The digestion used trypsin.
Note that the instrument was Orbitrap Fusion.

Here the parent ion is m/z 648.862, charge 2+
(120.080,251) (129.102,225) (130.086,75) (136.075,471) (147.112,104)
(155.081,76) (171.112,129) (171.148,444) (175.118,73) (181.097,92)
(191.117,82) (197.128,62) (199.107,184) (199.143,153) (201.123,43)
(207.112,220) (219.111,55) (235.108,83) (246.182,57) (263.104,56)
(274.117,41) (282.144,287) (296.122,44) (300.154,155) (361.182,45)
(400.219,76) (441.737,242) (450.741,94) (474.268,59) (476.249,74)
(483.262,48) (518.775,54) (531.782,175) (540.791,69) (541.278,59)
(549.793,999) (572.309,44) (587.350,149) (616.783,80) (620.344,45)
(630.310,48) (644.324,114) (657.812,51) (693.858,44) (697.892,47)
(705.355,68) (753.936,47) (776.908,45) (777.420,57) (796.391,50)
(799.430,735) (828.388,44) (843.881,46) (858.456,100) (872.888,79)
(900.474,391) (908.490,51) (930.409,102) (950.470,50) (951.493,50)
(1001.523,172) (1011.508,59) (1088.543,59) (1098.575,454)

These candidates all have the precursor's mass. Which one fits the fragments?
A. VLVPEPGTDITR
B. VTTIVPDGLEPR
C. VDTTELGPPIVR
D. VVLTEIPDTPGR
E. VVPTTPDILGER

Answer: E (VVPTTPDILGER).

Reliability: confident
Explained peaks:
m/z 171.112: int LG
m/z 171.148: a2
m/z 175.118: y1
m/z 181.097: int PT-H2O
m/z 197.128: int VP
m/z 199.107: int PT
m/z 199.143: b2
m/z 282.144: int PTT-H2O
m/z 300.154: int PTT
m/z 361.182: y3
m/z 400.219: y7²⁺
m/z 441.737: y8-H2O²⁺
m/z 450.741: y8²⁺
m/z 474.268: y4
m/z 540.791: y10-H2O²⁺
m/z 541.278: y10-NH3²⁺
m/z 549.793: y10²⁺
m/z 587.350: y5
m/z 799.430: y7
m/z 900.474: y8
m/z 1001.523: y9
m/z 1098.575: y10